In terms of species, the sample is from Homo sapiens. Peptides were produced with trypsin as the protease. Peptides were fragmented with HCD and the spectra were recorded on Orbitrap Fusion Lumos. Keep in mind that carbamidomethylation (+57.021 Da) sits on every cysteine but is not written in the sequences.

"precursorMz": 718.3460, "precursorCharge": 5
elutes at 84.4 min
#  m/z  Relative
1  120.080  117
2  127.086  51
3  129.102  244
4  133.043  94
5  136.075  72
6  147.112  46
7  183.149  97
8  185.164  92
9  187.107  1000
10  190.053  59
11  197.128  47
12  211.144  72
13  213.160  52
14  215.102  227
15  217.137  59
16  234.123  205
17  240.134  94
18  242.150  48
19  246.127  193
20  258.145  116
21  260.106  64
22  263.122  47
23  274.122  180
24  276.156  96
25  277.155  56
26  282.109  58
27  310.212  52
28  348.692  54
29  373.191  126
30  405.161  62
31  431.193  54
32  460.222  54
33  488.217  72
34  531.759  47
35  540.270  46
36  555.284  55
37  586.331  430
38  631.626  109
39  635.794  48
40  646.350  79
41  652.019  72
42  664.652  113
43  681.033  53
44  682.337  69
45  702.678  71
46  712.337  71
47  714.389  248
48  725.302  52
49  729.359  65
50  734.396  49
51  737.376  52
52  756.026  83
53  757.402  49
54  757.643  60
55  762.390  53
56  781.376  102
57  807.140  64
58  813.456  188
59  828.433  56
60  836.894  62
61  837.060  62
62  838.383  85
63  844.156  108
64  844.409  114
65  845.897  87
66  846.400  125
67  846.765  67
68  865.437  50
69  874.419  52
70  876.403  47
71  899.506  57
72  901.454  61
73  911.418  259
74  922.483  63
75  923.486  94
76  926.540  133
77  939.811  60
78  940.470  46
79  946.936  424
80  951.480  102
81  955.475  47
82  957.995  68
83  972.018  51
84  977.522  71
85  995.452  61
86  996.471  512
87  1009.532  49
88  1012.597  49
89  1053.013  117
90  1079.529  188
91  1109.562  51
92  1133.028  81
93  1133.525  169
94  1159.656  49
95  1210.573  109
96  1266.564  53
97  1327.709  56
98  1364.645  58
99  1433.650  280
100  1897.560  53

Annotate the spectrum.
187.11 -> a2; 996.47 -> y18 2+; 946.94 -> y17 2+; 1433.65 -> y13; 911.42 -> y16 2+; 129.10 -> y1-H2O; 215.10 -> b2; 246.13 -> int LC-CO; 1079.53 -> b9; 274.12 -> int LC; 1133.53 -> y20 2+ M+1; 373.19 -> int LQM; 846.40 -> y15 2+ M+1; 1053.01 -> y19 2+; 258.15 -> y2-H2O; 664.65 -> y18 3+; 1210.57 -> b10; 631.63 -> y17 3+; 951.48 -> b8; 781.38 -> y14 2+; 276.16 -> y2; 133.04 -> imm. C(cam); 185.16 -> int LV-CO; 845.90 -> y15 2+; 838.38 -> b7; 1133.03 -> y20 2+; 646.35 -> y5; 260.11 -> int MQ; 405.16 -> int MLC; 837.06 -> y22 3+; 836.89 -> y15-H2O 2+; 431.19 -> int VAME; 460.22 -> int AMEK; 213.16 -> int LV; 725.30 -> b6; 242.15 -> int LQ; 531.76 -> b9-NH3 2+; 876.40 -> y7; 540.27 -> b9 2+; 147.11 -> y1

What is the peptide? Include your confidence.
DVMQNHLLQMLCLVAMEKPASTNSDDVRDEK (prob. 0.99)

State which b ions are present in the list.
b2, b6, b7, b8, b9 and b10.

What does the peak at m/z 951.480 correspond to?
m/z 951.480 = b8; the first 8 residues (DVMQNHLL), charge 1+.